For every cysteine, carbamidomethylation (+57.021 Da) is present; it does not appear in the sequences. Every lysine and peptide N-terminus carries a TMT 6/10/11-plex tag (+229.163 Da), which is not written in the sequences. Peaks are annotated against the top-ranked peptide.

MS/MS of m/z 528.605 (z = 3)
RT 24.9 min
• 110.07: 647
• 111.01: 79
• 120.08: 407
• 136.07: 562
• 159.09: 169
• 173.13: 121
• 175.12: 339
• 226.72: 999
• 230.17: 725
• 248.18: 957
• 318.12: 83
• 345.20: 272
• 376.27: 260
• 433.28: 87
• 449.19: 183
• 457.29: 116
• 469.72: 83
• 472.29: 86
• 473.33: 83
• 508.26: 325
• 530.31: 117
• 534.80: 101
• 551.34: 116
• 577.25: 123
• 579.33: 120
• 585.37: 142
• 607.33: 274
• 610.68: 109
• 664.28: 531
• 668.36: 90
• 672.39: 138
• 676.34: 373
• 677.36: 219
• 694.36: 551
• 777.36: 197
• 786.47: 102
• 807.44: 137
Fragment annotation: 136.07 = immonium Y; 175.12 = y1+; 230.17 = cleaved tag; 318.12 = y2-NH3+; 345.20 = b1+; 449.19 = y3+; 508.26 = b2+; 577.25 = y4+; 579.33 = a3+; 607.33 = b3+; 664.28 = y5+; 676.34 = b4-H2O+; 677.36 = b4-H2O+ 13C; 694.36 = b4+; 777.36 = y6+; 807.44 = b5+
Proposed peptide: DYVSILSQNCR
Probability correct: 0.99
Formula: C64[13C]4H111N18[15N]O22S
Calculated monoisotopic mass: 1582.7976 Da
Intensity explained: 50%

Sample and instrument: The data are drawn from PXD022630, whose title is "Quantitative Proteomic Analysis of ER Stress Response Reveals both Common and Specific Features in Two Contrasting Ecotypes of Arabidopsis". Species: Arabidopsis thaliana. Whole 9-day-old seedlings treated 12 h with 5 µg/mL tunicamycin or untreated; urea lysis, TCA precipitation, trypsin digestion, TMT labelling, high-pH reverse-phase fractionation, nanoLC-MS/MS on Q Exactive Plus. Conditions of this sample: material: whole seedlings. The proteins underwent trypsin digestion. How were the ions fragmented? By HCD.